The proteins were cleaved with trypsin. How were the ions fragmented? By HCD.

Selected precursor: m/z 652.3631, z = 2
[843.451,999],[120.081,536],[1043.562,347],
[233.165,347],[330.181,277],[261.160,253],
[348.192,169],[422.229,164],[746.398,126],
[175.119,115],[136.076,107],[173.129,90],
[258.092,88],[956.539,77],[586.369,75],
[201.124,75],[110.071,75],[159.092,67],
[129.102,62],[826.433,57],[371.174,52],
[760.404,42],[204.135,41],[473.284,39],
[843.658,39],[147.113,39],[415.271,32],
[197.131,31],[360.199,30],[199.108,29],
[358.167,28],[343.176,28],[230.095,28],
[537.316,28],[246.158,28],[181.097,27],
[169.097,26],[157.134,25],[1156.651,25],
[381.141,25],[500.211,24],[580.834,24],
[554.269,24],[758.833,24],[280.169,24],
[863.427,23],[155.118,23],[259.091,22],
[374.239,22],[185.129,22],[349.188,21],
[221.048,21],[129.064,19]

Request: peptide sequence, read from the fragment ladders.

In neutral form, the 2+ precursor at m/z 652.3631 has a mass of 1302.712 Da.

With water plus a proton (19.018) as the starting point, the y ladder from the C-terminus reads:
y1 175.119: +156.101 = R
y2 246.158: +71.039 = A
y3 360.199: +114.041 = N
y4 473.284: +113.085 = L/I
y5 586.369: +113.085 = L/I
y6 746.398: +160.029 = C(+57.02)
y7 843.451: +97.053 = P
y8 956.539: +113.088 = L/I
y9 1043.562: +87.023 = S
y10 1156.651: +113.089 = L/I
Mass difference, last y ion to MH+: 147.07 = F

Beginning at a proton (1.007), read the b ions from the N-terminus:
b2 261.160: +260.153 = a gap that fits F + L/I (order open)
b3 348.192: +87.032 = S

Matched peptide: FLSLPC(cam)ILNAR. Calculated mass: 1302.712 Da. The ladders do not distinguish L from I.

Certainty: 0.99
Ion assignments: 120.081 imm F, 173.129 int LS-CO, 175.119 y(1), 201.124 int LS, 230.095 int PC(cam)-CO, 233.165 a(2), 246.158 y(2), 258.092 int PC(cam), 261.160 b(2), 330.181 b(3)-H2O, 343.176 y(3)-NH3, 348.192 b(3), 360.199 y(3), 371.174 int LPC(cam), 422.229 y(7)++, 473.284 y(4), 586.369 y(5), 746.398 y(6), 826.433 y(7)-NH3, 843.451 y(7), 956.539 y(8), 1043.562 y(9), 1156.651 y(10)